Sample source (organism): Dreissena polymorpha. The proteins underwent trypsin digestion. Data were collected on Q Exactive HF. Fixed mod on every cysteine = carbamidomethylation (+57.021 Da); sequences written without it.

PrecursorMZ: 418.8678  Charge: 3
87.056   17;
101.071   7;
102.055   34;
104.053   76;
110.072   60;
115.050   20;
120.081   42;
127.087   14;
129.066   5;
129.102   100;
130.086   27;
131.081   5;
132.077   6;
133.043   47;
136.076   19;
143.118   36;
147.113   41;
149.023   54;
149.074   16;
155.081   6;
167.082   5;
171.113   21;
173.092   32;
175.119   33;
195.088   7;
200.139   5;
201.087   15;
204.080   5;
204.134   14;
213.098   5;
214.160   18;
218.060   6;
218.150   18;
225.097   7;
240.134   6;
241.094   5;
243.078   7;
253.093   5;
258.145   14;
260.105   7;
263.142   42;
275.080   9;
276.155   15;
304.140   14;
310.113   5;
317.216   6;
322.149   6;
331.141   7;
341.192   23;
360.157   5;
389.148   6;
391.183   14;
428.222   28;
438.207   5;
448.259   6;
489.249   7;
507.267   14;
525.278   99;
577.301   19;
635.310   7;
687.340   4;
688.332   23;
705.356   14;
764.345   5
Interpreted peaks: y(1) at 147.11, y(2) at 204.13, y(3) at 341.19, y(4) at 428.22, y(5) at 525.28, y(5) 2+ at 263.14, b(2) at 115.05, b(3) at 275.08, y(1)-H2O at 129.10, y(1)-NH3 at 130.09, y(5)-H2O at 507.27, a(2) at 87.06, internal-PSH-H2O at 304.14, internal-PSH at 322.15, internal-CGL at 331.14, E immonium at 102.06, H immonium at 110.07, C(cam) immonium at 133.04
Interpretation: GGCGLEGVPSHGK
ID confidence: 99%
Modifications: only the fixed ones
Molecular formula: C51H83N17O18S
Monoisotopic mass: 1253.5823 Da
Bonds covered: 7 of 12
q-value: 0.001
Protein match: Uncharacterized protein (DPMN_159604, A0A9D4IQV8)
Protein positions: 510-522
Residues the ladder does not order: G4-V8
Likely also present: MQEMVAK (2+), giving y(2) at 218.15, b(2) at 260.11, y(3) at 317.22, b(3) at 389.15, y(4) at 448.26, y(5) at 577.30, y(6) at 705.36